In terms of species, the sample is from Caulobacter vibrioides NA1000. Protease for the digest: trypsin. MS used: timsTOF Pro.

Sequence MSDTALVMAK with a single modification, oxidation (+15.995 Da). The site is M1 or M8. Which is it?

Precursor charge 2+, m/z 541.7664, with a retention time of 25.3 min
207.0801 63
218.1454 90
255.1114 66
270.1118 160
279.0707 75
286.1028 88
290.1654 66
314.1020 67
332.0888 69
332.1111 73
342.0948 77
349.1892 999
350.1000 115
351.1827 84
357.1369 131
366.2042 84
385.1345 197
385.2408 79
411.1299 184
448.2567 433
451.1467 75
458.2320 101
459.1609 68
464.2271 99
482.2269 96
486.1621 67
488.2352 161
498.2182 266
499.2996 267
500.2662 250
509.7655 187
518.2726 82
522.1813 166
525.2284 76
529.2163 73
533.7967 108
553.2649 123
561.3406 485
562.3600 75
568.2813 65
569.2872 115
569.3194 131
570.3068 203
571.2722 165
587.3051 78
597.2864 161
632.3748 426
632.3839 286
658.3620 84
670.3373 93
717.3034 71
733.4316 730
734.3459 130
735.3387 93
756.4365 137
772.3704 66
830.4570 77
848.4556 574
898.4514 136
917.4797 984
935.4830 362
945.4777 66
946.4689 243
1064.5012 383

site: M1 | peptide: M[Oxidation]SDTALVMAK. ion(s): y3 at 349.1892, y7 at 733.4316 and y8 at 848.4556 | fits: M1 | does not fit: M8.

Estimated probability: 0.99
What each peak is:
- 207.0801: a2
- 286.1028: b3-CH4SO
- 332.0888: b3-H2O
- 349.1892: y3
- 350.1000: b3
- 385.2408: internal TALV
- 448.2567: y4
- 451.1467: b4
- 509.7655: parent-CH4SO(2+)
- 522.1813: b5
- 561.3406: y5
- 571.2722: b6-CH4SO
- 632.3839: y6
- 670.3373: b7-CH4SO
- 733.4316: y7
- 848.4556: y8
- 917.4797: y9-H2O
- 935.4830: y9